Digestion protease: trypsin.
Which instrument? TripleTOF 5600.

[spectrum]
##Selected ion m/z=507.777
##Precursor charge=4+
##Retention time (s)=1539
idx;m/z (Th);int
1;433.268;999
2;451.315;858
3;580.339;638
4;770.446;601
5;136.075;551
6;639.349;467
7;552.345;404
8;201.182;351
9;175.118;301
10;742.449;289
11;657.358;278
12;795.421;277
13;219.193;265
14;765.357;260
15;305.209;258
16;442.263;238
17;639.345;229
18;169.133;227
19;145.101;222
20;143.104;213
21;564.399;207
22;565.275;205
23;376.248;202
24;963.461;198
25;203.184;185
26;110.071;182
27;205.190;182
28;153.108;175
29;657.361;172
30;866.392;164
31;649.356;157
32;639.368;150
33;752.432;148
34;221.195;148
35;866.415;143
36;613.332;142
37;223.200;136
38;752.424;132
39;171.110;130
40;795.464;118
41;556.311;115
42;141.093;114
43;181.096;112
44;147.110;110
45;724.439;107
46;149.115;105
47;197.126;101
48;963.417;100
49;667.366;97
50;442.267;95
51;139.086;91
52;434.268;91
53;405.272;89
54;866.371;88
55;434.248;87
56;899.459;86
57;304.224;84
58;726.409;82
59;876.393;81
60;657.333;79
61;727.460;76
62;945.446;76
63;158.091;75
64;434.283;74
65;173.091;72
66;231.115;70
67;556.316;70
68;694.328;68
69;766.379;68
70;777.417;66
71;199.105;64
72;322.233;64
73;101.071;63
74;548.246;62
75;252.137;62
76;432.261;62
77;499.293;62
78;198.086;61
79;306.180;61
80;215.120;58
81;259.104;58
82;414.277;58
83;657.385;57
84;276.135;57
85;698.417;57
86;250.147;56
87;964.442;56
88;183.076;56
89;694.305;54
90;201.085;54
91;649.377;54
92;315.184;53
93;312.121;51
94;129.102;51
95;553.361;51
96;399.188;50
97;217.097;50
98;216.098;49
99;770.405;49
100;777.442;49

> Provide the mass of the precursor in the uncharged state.
Computed: 2027.079 Da. Method: (m/z − 1.00728) × 4.

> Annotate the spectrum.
[(175.12, "y1"), (565.28, "y4"), (694.31, "y5"), (765.36, "y6"), (866.39, "y7"), (963.46, "y8"), (442.27, "b1"), (499.29, "b2"), (250.15, "b2++"), (556.32, "b3"), (657.36, "b4"), (770.45, "b5"), (434.25, "b6++"), (158.09, "y1-NH3"), (548.25, "y4-NH3"), (945.45, "y8-H2O"), (639.35, "b4-H2O"), (752.43, "b5-H2O"), (414.28, "a1"), (742.45, "a5"), (198.09, "internal GGT-H2O"), (216.10, "internal GGT"), (399.19, "internal PTAE"), (101.07, "immonium Q"), (110.07, "immonium H"), (305.21, "tag ion")]

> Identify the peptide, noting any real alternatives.
* (+304.21)-HGGTIPVVPTAEFQDR	confident

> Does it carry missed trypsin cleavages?
No missed cleavages.

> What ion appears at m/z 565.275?
Peak at m/z 565.275, assigned y4: the last 4 residues (FQDR), charge 1+.

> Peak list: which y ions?
y1, y4, y5, y6, y7 and y8.